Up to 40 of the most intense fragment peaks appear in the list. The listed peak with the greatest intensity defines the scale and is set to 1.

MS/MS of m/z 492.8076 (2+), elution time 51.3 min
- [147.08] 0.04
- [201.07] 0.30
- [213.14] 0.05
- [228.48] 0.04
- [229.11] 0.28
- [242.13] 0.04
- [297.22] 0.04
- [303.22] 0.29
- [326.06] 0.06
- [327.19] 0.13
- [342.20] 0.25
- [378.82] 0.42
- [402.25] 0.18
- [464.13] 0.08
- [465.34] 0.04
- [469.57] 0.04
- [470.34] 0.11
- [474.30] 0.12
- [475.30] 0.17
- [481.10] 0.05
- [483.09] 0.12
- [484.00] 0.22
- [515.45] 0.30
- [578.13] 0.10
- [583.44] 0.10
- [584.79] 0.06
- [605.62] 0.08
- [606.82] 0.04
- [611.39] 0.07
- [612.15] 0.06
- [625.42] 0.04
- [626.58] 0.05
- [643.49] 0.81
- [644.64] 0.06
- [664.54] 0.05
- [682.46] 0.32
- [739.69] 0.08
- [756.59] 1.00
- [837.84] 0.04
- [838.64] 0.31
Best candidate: DLLQIVGVK [firm, 99%]
Molecular formula: C45H81N11O13
Monoisotopic mass: 983.6015 Da
Intensity explained: 76%
Protein: Pyrophosphatase PpaX (ppaX, Q9JMQ2)
Position in protein: 208-216
Observed mass: 983.601 Da
Residues whose order the peaks leave open: D1-L2, G7-V8
Peak labels:
- [147.08] 0.04 y1
- [201.07] 0.30 a2
- [213.14] 0.05 unassigned
- [228.48] 0.04 unassigned
- [229.11] 0.28 b2
- [242.13] 0.04 unassigned
- [297.22] 0.04 unassigned
- [303.22] 0.29 y3
- [326.06] 0.06 unassigned
- [327.19] 0.13 unassigned
- [342.20] 0.25 b3
- [378.82] 0.42 y7^2
- [402.25] 0.18 y4
- [464.13] 0.08 unassigned
- [465.34] 0.04 unassigned
- [469.57] 0.04 unassigned
- [470.34] 0.11 b4
- [474.30] 0.12 unassigned
- [475.30] 0.17 unassigned
- [481.10] 0.05 unassigned
- [483.09] 0.12 unassigned
- [484.00] 0.22 p-H2O^2
- [515.45] 0.30 y5
- [578.13] 0.10 unassigned
- [583.44] 0.10 b5
- [584.79] 0.06 unassigned
- [605.62] 0.08 unassigned
- [606.82] 0.04 unassigned
- [611.39] 0.07 unassigned
- [612.15] 0.06 unassigned
- [625.42] 0.04 unassigned
- [626.58] 0.05 unassigned
- [643.49] 0.81 y6
- [644.64] 0.06 y6 iso1
- [664.54] 0.05 b6-H2O
- [682.46] 0.32 b6
- [739.69] 0.08 unassigned
- [756.59] 1.00 y7
- [837.84] 0.04 unassigned
- [838.64] 0.31 b8

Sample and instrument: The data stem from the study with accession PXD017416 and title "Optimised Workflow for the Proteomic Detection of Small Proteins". Organism(s): Bacillus subtilis subsp. subtilis str. 168. Sample conditions: strain: 168 trp+; material: cells (intracellular proteins); extract: Lys-C digest; method: LTQ Orbitrap Elite, CID. Peptide fragmentation: CID. Low-resolution MS/MS; allow 0.5 m/z on fragment masses.